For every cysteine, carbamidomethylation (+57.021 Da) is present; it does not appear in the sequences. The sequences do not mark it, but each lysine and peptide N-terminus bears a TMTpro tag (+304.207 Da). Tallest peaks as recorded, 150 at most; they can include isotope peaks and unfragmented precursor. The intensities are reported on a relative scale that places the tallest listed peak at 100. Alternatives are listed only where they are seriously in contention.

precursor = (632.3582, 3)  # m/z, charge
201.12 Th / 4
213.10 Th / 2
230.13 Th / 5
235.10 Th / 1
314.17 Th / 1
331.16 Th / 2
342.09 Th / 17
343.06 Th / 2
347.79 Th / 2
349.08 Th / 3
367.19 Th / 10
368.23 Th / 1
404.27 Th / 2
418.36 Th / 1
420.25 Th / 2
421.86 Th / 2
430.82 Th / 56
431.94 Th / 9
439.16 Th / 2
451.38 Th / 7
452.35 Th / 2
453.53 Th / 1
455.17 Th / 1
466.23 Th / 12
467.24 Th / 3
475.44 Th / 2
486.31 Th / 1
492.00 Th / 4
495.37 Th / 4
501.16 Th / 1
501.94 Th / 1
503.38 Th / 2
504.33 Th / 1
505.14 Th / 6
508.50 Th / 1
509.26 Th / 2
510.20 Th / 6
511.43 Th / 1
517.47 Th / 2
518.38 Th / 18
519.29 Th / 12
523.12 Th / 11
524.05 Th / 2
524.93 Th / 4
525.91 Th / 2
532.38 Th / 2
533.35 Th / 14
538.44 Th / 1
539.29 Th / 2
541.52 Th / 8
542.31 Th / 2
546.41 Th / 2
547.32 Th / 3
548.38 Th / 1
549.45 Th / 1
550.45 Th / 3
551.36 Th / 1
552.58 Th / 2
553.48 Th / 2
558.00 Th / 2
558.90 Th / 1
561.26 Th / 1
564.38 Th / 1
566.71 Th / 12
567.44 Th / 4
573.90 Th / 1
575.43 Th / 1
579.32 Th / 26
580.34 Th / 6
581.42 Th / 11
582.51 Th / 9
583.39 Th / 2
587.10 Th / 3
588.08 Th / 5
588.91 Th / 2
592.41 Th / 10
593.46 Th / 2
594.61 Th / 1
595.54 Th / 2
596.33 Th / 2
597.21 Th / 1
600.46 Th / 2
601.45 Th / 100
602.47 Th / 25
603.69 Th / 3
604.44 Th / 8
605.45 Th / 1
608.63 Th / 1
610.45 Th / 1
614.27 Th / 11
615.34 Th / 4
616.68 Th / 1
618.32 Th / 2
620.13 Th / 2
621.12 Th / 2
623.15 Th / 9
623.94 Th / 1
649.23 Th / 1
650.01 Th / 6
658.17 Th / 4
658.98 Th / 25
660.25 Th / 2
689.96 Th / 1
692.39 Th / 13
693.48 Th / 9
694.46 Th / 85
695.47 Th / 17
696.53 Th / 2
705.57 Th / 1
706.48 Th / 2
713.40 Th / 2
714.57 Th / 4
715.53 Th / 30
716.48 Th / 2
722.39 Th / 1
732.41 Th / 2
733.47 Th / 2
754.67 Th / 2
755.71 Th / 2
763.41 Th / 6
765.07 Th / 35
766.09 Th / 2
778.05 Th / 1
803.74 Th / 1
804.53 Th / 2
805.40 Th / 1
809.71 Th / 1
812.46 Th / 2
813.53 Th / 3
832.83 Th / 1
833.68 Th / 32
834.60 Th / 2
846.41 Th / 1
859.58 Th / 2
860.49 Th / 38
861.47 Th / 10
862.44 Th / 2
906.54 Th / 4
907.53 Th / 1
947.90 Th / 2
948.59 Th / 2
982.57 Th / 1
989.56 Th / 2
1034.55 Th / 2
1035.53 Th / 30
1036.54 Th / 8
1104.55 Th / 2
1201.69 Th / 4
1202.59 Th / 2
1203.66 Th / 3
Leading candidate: YILPDEPAIIVHPN
Estimated confidence: secure, 99%
Runners-up: nothing close
Molecular formula: C83[13C]7H140N18[15N]2O24
Explained intensity: 64%
Bonds covered: 11 of 13
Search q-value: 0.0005
Protein: Cell division cycle and apoptosis regulator protein 1 (CCAR1, Q8IX12)
Species: Homo sapiens
Peak annotations:
| m/z | ion |
|---|---|
| 601.45 | y11^2 |
| 694.46 | b3 |
| 430.82 | y8^2 |
| 860.49 | y8 |
| 765.07 | b11^2 |
| 833.68 | b12^2 |
| 1035.53 | b6 |
| 715.53 | b10^2 |
| 579.32 | y5 |
| 658.98 | b9^2 |
| 518.38 | b6^2 |
| 695.47 | b3 iso1 |
| 692.39 | y6 |
| 466.23 | y4 |
| 566.71 | b7^2 |
| 581.42 | b2 |
| 592.41 | y11-18^2 |
| 367.19 | y3 |
| 861.47 | y8 iso1 |
| 1036.54 | b6 iso1 |
| 580.34 | y5 iso1 |
| 763.41 | y7 |
| 230.13 | y2 |
| 906.54 | b5 |
| 714.57 | y13^2 |
| 1201.69 | y11 |
| 495.37 | y9^2 |
| 467.24 | y4 iso1 |
| 1203.66 | b8 |
| 213.10 | y2-17 |
| 1202.59 | y11 iso1 |
| 368.23 | y3 iso1 |
| 907.53 | b5 iso1 |

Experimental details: Sampled organism(s): Homo sapiens. Sample details: material: retina (macular punch inferior to fovea); mixed in multiplex: post-mortem interval 12 h and 18 h, 7 donors; fraction: high pH fraction 22% acetonitrile. Protein cleavage by trypsin. The instrument in this experiment was Orbitrap Eclipse; ions were fragmented by CID. Fragment masses are of low resolution, good to about 0.5 m/z.